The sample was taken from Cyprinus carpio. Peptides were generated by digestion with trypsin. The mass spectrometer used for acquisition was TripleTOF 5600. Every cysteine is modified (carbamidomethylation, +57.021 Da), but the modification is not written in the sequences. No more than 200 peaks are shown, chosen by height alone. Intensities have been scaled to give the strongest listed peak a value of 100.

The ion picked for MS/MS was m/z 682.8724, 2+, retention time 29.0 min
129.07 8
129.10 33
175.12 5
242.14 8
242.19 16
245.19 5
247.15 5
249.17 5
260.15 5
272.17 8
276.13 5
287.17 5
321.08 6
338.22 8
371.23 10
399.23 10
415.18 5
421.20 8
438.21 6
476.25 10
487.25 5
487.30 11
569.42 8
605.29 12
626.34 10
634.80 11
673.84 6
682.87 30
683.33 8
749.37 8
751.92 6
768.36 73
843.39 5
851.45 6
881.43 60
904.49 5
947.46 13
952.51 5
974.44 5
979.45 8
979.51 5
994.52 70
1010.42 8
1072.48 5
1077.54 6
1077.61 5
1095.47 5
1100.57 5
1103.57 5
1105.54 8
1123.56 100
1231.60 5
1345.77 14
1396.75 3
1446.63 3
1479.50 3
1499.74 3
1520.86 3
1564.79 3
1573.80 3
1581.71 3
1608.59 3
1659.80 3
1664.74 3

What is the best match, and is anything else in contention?
LKELIYEETAR (99%)

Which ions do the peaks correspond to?
175.12 -> y(1), 242.19 -> b(2), 371.23 -> b(3), 476.25 -> y(4), 605.29 -> y(5), 626.34 -> y(10)++, 768.36 -> y(6), 881.43 -> y(7), 994.52 -> y(8), 1105.54 -> y(9)-H2O, 1123.56 -> y(9)

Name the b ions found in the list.
b2 and b3.

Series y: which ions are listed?
y1, y4, y5, y6, y7, y8, y9 and y10.

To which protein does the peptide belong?
Mitogen-activated protein kinase (LOC109057220, A0A8C2I4X5), residues 374 to 384; it is shared, with other genes numbering 2.